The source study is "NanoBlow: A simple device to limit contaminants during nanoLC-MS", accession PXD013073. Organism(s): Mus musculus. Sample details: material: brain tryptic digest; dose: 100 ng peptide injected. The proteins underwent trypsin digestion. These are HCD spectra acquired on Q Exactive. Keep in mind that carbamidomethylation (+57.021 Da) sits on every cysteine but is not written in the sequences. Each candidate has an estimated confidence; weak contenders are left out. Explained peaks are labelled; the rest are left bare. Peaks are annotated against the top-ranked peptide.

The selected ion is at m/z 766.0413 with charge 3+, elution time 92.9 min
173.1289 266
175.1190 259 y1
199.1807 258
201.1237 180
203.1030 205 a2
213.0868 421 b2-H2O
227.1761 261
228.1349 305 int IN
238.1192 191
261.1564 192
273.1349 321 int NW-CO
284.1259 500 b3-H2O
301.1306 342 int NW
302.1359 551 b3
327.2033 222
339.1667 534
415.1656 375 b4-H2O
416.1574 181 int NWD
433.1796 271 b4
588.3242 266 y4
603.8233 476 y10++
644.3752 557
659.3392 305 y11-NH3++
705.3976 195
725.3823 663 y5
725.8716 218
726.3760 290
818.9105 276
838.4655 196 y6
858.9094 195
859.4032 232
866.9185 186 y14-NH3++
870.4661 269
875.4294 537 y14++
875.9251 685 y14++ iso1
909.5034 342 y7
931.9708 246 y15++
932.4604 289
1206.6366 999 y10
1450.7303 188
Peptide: ETAMINWDQPAEAIHNWIR with an M+1 precursor
Assignment confidence: 75%
Lower-ranked matches: ETAMINWDQ(+0.98)PAEAIHNWIR 15%; something unlisted 10%
Either deamidation, or the instrument picked a heavier isotope.
Protein: Cytosolic 10-formyltetrahydrofolate dehydrogenase (Aldh1l1, Q8R0Y6)
Organism: Mus musculus
Neutral mass: 2295.102 Da (M+1 peak)